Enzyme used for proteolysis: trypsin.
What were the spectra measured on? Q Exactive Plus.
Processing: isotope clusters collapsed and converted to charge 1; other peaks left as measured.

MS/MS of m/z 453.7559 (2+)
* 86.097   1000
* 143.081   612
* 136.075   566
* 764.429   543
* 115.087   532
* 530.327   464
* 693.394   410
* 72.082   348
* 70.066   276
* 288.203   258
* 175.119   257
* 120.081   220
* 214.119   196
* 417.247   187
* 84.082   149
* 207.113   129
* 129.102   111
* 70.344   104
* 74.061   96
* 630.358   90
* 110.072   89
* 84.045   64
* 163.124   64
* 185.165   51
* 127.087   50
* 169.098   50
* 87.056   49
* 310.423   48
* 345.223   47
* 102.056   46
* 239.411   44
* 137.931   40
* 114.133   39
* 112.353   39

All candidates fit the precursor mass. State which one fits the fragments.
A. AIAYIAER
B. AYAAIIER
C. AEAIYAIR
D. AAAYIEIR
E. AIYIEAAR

D, which is AAAYIEIR. Count of matched b and y ions: 1 for A, 3 for B, 2 for C, 8 for D and 1 for E.

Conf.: very strong, 99%
Peak labels: 175.119 (y1); 288.203 (y2); 417.247 (y3); 530.327 (y4); 693.394 (y5); 764.429 (y6); 143.081 (b2); 214.119 (b3); 115.087 (a2); 84.045 (Imm-E-H2O); 86.097 (Imm-L/I); 102.056 (Imm-E); 136.075 (Imm-Y)